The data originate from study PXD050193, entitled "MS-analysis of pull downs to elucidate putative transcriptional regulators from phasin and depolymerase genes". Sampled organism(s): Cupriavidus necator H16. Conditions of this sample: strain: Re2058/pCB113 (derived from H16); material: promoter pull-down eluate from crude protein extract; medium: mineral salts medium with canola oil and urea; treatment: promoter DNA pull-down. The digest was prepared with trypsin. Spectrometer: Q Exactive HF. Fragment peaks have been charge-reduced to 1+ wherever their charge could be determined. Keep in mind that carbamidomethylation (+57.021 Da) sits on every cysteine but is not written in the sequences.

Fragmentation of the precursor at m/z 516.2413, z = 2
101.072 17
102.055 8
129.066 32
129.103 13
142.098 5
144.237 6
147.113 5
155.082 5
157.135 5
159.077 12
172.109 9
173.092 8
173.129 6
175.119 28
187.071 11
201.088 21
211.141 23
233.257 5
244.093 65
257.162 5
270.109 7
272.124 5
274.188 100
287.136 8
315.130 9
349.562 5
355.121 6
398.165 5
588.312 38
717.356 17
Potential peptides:
* AGDAEAGADVR, probability 99%
Modifications: none; Elemental formula: C40H66N14O18; Theoretical neutral mass: 1030.4680 Da; Precursor error: +0.1 ppm; Explained intensity: 79%; Organism: Cupriavidus necator
Ion assignments: a2 at 101.072, imm. E at 102.055, b2 at 129.066, int. DA-CO at 159.077, int. AE-CO at 173.092, y1 at 175.119, int. DA at 187.071, int. AE at 201.088, b3 at 244.093, y2-NH3 at 257.162, int. AEA at 272.124, y2 at 274.188, a4 at 287.136, b4 at 315.130, y6 at 588.312, y7 at 717.356